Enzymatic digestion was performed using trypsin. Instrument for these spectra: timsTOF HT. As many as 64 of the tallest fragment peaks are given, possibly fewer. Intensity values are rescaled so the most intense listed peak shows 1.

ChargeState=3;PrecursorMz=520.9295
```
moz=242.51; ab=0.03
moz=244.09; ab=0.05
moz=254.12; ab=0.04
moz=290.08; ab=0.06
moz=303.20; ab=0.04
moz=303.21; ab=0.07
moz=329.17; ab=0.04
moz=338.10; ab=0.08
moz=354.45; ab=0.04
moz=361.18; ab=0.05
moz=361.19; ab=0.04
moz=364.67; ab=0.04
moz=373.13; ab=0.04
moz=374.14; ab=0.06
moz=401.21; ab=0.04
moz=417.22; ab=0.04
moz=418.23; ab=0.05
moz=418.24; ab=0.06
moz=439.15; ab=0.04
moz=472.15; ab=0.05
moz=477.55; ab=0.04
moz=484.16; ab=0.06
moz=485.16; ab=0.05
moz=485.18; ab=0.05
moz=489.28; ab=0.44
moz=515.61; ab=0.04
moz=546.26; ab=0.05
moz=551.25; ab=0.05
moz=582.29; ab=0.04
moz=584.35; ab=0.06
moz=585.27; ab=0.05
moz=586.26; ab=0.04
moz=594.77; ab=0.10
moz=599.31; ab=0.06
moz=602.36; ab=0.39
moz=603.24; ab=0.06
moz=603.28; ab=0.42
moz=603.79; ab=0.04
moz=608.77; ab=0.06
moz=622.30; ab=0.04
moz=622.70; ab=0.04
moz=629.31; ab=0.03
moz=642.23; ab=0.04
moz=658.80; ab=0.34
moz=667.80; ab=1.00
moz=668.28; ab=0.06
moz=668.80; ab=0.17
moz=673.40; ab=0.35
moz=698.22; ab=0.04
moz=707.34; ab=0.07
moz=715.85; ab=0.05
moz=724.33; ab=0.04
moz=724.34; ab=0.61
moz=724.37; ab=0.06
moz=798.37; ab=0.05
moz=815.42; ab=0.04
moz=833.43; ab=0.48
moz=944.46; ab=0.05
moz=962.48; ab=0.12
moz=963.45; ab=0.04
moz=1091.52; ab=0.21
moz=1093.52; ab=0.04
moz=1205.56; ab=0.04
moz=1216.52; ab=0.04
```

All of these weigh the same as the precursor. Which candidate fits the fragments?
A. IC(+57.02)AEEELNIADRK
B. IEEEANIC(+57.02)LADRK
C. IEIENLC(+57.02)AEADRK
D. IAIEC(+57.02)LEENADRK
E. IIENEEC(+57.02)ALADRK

Which one? E, IIENEEC(+57.02)ALADRK.

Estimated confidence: near certain
Annotation:
- internal EN, 244.09
- internal EC(+57.02), 290.08
- y2, 303.21
- internal ENE, 373.13
- y3-NH3, 401.21
- y7^2, 417.22
- y3, 418.24
- y4, 489.28
- y9^2, 546.26
- y5-H2O, 584.35
- y10-NH3^2, 594.77
- b5, 599.31
- y5, 602.36
- y10^2, 603.28
- y11-H2O^2, 658.80
- y11^2, 667.80
- y6, 673.40
- y12^2, 724.34
- y7-H2O, 815.42
- y7, 833.43
- y8-H2O, 944.46
- y8, 962.48
- y9, 1091.52
- y10, 1205.56